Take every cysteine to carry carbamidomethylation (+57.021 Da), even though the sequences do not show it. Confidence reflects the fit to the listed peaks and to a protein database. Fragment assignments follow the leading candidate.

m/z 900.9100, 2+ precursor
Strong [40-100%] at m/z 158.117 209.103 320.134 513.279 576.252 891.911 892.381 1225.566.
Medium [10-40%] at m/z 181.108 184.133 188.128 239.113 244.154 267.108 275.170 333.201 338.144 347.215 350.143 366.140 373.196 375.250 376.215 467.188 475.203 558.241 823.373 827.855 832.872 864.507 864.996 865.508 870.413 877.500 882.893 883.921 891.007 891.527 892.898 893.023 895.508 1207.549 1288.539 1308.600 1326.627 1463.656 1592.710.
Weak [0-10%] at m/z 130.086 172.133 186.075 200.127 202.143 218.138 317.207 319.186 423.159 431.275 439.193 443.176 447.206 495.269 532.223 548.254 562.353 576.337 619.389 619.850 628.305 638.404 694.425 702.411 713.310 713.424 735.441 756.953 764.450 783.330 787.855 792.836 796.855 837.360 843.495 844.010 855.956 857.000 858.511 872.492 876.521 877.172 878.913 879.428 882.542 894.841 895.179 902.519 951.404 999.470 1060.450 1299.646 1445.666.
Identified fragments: 275.170 -> y3 | 376.215 -> y4 | 513.279 -> y5 | 628.305 -> y6 | 999.470 -> y9 | 1225.566 -> y11 | 1326.627 -> y12 | 1463.656 -> y13 | 1592.710 -> y14 | 796.855 -> y14(2+) | 209.103 -> b2 | 338.144 -> b3 | 475.203 -> b4 | 576.252 -> b5 | 1288.539 -> b11 | 713.310 -> b12(2+) | 827.855 -> b15(2+) | 130.086 -> y1-NH3 | 495.269 -> y5-H2O | 1207.549 -> y11-H2O | 1308.600 -> y12-H2O | 1445.666 -> y13-H2O | 787.855 -> y14-H2O(2+) | 823.373 -> y15-H2O(2+) | 320.134 -> b3-H2O | 558.241 -> b5-H2O | 783.330 -> b14-H2O(2+) | 181.108 -> a2 | 447.206 -> a4 | 548.254 -> a5 | 891.911 -> p-H2O(2+) | 892.381 -> p-NH3(2+) | 239.113 -> int. HT | 267.108 -> int. EH | 439.193 -> int. AEHT
Likeliest peptide: HAEHTPEEEIDHTGAK
How sure: 0.99
Other possibilities: none
Molecular formula: C75H113N23O29 | Intensity explained: 57% | Cleavages seen: 10 of 15 | Organism: Homo sapiens | Observed mass: 1799.805 Da | Residues the ladder does not order: H1-A2, P6-E7, E8-I10, G14-A15

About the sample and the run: Source organism: Homo sapiens. Tandem mass spectra were obtained by HCD.